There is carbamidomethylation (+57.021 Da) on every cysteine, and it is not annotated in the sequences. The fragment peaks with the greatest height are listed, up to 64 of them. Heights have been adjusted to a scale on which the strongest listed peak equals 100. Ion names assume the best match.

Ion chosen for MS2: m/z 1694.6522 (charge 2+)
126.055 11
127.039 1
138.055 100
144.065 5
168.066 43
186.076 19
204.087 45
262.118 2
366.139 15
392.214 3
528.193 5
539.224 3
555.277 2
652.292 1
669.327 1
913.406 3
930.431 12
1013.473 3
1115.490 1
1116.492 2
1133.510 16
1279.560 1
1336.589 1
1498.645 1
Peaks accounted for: 392.214 = y(4); 555.277 = y(5) +Y; 262.118 = b(2) +NF; 539.224 = b(4) +NY; 652.292 = y(6)-NH3; 138.055 = ox HexNAc fragment; 144.065 = ox HexNAc fragment; 168.066 = ox HexNAc-2H2O; 186.076 = ox HexNAc-H2O; 204.087 = ox HexNAc; 366.139 = ox HexHexNAc; 528.193 = ox Hex2HexNAc; 930.431 = Y0; 1133.510 = Y1; 1279.560 = Y1+Fuc; 1336.589 = Y2; 1498.645 = Y3
Call: NFN[Glycan:HexNAc5Hex8Fuc1]YSASK
Reliability: strong, 90%
Modifications: an N-glycan of composition HexNAc5Hex8Fuc1 on N3; Elemental formula: C135H214N16O83; Theoretical neutral mass: 3387.3017 Da; Share of listed intensity explained: 93%; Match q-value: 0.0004

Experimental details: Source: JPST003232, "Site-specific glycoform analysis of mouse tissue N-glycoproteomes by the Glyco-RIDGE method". Sample: Mus musculus. The sample: material: pancreas. Digestion of the proteins employed trypsin. Recorded on LTQ Orbitrap Velos.